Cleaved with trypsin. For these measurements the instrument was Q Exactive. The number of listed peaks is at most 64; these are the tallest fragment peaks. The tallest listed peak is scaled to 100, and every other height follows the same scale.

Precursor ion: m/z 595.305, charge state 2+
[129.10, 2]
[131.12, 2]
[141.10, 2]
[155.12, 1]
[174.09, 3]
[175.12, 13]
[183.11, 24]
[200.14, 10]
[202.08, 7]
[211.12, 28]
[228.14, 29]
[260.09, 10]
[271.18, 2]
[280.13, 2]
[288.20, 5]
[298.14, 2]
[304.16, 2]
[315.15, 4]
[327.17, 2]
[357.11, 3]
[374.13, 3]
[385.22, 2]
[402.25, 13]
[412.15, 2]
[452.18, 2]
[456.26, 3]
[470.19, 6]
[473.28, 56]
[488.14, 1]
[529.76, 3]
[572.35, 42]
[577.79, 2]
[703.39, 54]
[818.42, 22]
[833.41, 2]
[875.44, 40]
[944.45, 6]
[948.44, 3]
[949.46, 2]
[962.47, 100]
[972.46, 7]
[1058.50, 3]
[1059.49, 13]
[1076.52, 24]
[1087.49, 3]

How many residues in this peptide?
Number of residues: 11.

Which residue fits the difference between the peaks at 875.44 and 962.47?
The spacing of 87.03 matches serine (S), whose residue mass is 87.03.

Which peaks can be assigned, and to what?
175.12: y1 +R; 288.20: y2 +L; 402.25: y3 +N; 473.28: y4 +A; 572.35: y5 +V; 703.39: y6 +M; 818.42: y7 +D; 875.44: y8 +G; 962.47: y9 +S; 1076.52: y10 +N; 228.14: b2 +LN; 271.18: y2-NH3; 385.22: y3-NH3; 456.26: y4-NH3; 944.45: y9-H2O; 1058.50: y10-H2O; 1059.49: y10-NH3; 529.76: y10-H2O²⁺; 298.14: b3-NH3; 470.19: b5-NH3; 200.14: a2; 174.09: internal NS-CO; 202.08: internal NS; 260.09: internal SGD; 374.13: internal NSGD

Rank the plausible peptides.
LNSGDMVANLR [high, 99%]